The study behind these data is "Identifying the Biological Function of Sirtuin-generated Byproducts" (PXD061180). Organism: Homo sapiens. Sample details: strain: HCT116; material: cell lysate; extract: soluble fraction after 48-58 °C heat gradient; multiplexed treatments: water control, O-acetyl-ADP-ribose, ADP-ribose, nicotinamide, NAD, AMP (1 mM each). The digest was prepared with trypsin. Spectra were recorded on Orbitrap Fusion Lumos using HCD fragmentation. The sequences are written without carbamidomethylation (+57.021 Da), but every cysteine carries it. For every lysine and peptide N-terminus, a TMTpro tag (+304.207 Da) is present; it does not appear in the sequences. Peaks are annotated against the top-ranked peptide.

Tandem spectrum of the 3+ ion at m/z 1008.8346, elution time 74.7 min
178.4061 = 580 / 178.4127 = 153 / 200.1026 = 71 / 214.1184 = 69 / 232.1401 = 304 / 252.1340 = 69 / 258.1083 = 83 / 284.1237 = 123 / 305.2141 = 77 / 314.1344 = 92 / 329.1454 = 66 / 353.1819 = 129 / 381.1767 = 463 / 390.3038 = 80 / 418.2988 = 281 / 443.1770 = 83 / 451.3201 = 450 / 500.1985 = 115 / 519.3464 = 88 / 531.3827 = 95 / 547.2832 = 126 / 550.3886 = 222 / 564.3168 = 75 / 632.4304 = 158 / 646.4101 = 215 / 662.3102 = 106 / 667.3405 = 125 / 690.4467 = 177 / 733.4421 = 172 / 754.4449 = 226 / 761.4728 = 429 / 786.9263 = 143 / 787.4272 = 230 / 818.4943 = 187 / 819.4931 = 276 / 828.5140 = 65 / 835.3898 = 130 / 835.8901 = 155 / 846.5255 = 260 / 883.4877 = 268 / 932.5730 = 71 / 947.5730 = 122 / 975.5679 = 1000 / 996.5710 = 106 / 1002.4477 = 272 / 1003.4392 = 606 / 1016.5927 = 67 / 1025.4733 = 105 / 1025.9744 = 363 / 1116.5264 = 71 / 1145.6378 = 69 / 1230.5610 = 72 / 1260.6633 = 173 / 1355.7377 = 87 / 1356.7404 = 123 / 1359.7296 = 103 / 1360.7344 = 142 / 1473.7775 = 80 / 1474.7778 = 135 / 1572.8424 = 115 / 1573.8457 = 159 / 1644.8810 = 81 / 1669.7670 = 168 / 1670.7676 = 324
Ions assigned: y2 (232.1401); int(PPG) (252.1340); int(PGE) (284.1237); tag ion (305.2141); int(EPPG) (381.1767); a1 (390.3038); b1 (418.2988); b2 (531.3827); y5 (547.2832); b3 (646.4101); y6 (662.3102); b4 (733.4421); b5-H2O (828.5140); y16(2+) (835.3898); y16(2+)+i (835.8901); b5 (846.5255); a6 (947.5730); b6 (975.5679); y9 (1003.4392); y20(2+) (1025.4733); y10 (1116.5264); y11 (1230.5610); b10 (1355.7377); b10+i (1356.7404); y16 (1669.7670); y16+i (1670.7676)
Possible identities:
1) LLDSLEPPGEPGPSTNIPEN[Deamidated]DTVDGR [good, 90%]
Modified residues: deamidation on N20
Elemental formula: C123[13C]7H207N31[15N]2O49
Calculated mass: 3023.4896 Da
Precursor mass error: -2.5 ppm
Share of listed intensity explained: 46%
Backbone bonds with an ion: 13 of 25
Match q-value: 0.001
Protein: Protein TFG (TFG, Q92734)
Protein's organism: Homo sapiens
Observed mass: 3023.482 Da
Residues the ladder does not order: P7-E10, P11-T15, P18-N20, T22-D24, G25-R26